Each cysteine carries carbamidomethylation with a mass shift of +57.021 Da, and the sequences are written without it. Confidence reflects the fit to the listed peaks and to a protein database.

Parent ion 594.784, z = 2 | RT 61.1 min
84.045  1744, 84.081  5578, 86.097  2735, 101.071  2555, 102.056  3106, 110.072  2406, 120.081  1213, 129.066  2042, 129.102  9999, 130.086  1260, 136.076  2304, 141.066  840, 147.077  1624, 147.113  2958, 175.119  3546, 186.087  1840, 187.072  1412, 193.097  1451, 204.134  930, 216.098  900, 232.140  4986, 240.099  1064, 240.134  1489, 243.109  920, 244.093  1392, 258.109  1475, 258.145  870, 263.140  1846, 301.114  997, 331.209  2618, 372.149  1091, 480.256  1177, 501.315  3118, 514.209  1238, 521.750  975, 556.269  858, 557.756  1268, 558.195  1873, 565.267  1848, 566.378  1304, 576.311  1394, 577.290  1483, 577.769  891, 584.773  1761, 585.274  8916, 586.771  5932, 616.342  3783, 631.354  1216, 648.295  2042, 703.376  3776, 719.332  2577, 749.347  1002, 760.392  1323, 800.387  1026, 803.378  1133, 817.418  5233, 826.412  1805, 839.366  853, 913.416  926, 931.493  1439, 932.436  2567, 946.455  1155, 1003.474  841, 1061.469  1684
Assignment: AGGGENSDGLVGR
Posterior probability: 0.99
Other contenders: none
Mods: none; Elemental formula: C46H77N17O20; Explained intensity: 36%; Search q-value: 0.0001; Precursor neutral mass: 1187.553 Da; Order not fixed by the main ion series: A1-G2, G9-L10
Peak assignments: 817.418 y8, 232.140 y2, 616.342 y6, 703.376 y7, 175.119 y1, 501.315 y5, 102.056 E immonium, 86.097 L/I immonium, 331.209 y3, 101.071 a2, 129.066 b2, 186.087 b3, 84.045 E-H2O immonium, 244.093 internal-GGE, 946.455 y9, 372.149 b5, 800.387 y8-NH3, 301.114 internal-GEN, 521.750 y11-H2O 2+, 243.109 b4, 1003.474 y10

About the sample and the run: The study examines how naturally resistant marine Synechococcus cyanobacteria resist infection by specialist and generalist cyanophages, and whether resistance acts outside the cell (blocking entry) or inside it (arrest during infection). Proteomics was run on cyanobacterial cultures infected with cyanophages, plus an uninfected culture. Protease for the digest: trypsin. Fragment spectra were generated by HCD and measured on Q Exactive.